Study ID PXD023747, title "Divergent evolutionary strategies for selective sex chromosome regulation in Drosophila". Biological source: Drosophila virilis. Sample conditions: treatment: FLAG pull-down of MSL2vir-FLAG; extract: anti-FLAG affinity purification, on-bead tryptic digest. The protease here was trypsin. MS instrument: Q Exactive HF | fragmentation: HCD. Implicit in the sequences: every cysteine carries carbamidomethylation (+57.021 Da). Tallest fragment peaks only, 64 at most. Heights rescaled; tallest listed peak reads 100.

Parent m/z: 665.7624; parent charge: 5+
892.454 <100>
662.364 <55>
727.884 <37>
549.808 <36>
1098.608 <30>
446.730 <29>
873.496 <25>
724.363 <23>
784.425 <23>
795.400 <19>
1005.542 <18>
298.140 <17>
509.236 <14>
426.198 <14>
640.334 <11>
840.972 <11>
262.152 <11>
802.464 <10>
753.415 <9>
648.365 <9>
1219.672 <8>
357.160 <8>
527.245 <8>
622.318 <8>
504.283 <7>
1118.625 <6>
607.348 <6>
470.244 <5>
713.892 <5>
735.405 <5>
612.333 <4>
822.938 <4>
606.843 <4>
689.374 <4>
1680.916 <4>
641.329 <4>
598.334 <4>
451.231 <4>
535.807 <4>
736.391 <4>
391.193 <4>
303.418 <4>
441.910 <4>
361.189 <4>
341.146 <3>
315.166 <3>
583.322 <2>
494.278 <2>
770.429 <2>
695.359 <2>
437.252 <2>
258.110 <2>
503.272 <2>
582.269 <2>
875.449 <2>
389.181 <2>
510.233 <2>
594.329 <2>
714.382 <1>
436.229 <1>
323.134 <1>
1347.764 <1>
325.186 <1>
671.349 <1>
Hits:
  ILTHSHIAPQPQMLIPAEQTLLPAGYIESR	99%
Bond coverage: 18 of 29
Observed mass: 3323.776 Da
Order not shown by the fragments: I1-H6, P9-Q10, P16-Q19, G25-Y26, S29-R30
What each peak is: y8 = 892.454, b12 2+ = 662.364, b13 2+ = 727.884, b10 2+ = 549.808, b10 = 1098.608, y8 2+ = 446.730, b8 = 873.496, y6 = 724.363, b14 2+ = 784.425, y7 = 795.400, y9 = 1005.542, internal-PAE = 298.140, internal-PAEQ = 426.198, internal-PAEQTL = 640.334, b15 2+ = 840.972, y2 = 262.152, b7 = 802.464, y11 = 1219.672, internal-PQM = 357.160, internal-PAEQT = 527.245, y4 = 504.283, y10 = 1118.625, internal-PQML = 470.244, y15 2+ = 822.938, b6 = 689.374, b15 = 1680.916, b11 2+ = 598.334, internal-PQPQ = 451.231, b20 3+ = 736.391, y3 = 391.193, b12 3+ = 441.910, internal-PQPQML = 695.359, b8 2+ = 437.252, internal-EQ = 258.110, y9 2+ = 503.272, internal-PQPQM = 582.269, internal-PAGY = 389.181